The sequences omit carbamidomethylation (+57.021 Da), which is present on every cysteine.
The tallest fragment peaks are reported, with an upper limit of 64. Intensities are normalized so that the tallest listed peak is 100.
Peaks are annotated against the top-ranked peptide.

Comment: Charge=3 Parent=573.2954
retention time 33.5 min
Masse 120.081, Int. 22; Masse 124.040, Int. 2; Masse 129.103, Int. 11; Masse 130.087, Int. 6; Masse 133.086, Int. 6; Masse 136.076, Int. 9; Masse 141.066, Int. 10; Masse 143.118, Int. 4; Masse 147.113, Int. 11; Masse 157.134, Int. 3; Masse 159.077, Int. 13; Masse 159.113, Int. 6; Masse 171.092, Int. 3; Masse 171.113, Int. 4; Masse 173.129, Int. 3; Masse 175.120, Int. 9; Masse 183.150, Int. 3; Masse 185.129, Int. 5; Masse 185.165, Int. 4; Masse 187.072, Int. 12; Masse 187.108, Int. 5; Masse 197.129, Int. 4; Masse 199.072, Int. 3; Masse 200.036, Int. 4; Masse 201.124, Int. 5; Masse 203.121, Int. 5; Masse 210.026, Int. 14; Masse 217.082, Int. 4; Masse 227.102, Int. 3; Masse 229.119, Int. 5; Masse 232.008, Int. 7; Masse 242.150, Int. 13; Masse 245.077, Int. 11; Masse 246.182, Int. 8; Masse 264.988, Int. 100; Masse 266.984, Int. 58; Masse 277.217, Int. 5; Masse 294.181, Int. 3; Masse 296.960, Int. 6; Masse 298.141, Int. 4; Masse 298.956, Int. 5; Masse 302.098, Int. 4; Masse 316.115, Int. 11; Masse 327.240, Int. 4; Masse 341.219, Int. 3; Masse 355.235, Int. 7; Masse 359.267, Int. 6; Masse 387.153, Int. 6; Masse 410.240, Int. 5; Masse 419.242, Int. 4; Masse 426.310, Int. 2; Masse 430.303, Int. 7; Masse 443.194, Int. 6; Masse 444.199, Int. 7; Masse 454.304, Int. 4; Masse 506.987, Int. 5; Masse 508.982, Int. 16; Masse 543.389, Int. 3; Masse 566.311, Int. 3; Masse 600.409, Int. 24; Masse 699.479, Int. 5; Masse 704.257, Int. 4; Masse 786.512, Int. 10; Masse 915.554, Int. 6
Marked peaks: 147.113 [y1+ +K], 246.182 [y2+ +V], 359.267 [y3+ +L], 430.303 [y4+ +A], 543.389 [y5+ +L], 600.409 [y6+ +G], 699.479 [y7+ +V], 786.512 [y8+ +S], 915.554 [y9+ +E], 187.072 [b2+ +GE], 302.098 [b3+ +D], 704.257 [b7+], 129.103 [y1-H2O+], 130.087 [y1-NH3+], 159.077 [a2+], 242.150 [int GLA], 316.115 [int DEA], 341.219 [int VGLA], 355.235 [int GLAL], 387.153 [int DEAA]
Candidate: GEDEAAMVESVGLALVK 99%
Modifications: none | Calculated mass: 1716.8604 Da | Mass error: +2.3 ppm | Matched intensity: 29% | Cleavages seen: 12 of 16 | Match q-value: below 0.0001 | Protein match: Bifunctional UDP-N-acetylglucosamine 2-epimerase/N-acetylmannosamine kinase (GNE, Q9Y223) | Precursor neutral mass: 1716.864 Da | Residues whose order the peaks leave open: G1-E2, E4-M7

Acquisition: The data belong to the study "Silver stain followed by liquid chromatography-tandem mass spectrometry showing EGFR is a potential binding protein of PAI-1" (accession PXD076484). The sample is from Homo sapiens. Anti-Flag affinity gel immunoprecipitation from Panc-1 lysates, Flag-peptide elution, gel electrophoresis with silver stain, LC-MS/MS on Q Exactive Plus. Sample conditions: strain: Panc-1; material: pancreatic ductal adenocarcinoma cells; treatment: pull-down with bait Flag-PAI-1; extract: anti-Flag immunoprecipitate. The protease here was trypsin. Spectra were recorded on Q Exactive Plus using HCD fragmentation.